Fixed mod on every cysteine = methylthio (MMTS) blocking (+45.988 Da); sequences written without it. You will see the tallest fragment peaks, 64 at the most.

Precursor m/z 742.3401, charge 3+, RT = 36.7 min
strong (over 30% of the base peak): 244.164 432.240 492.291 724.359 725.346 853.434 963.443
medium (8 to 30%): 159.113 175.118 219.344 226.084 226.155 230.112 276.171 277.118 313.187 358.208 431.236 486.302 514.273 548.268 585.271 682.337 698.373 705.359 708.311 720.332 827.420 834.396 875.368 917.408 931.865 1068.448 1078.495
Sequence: KFEATQEENEQEM(ox)EKNPK (prob. 90%)
Mods: oxidation on M13 | Elemental formula: C92H145N25O37S | Theoretical neutral mass: 2223.9954 Da | Intensity explained: 30% | Backbone bonds with an ion: 8 of 17 | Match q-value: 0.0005 | Protein: Tricalbin-3 (TCB3, Q03640) | Species: Saccharomyces cerevisiae | Precursor neutral mass: 2223.998 Da
Peaks accounted for: 244.164 is y2, 358.208 is y3, 486.302 is y4, 875.368 is y14++, 276.171 is b2, 705.359 is b6, 834.396 is b7, 963.443 is b8, 226.155 is y2-H2O, 827.420 is y7-CH4SO, 230.112 is b4-NH3++

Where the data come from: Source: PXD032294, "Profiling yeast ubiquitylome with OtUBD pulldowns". Species: Saccharomyces cerevisiae. Recorded for this sample: material: whole cell lysate, affinity pulldown eluate; medium: YPD; time: mid-exponential phase. Peptides were produced with trypsin as the protease. The instrument was Q Exactive.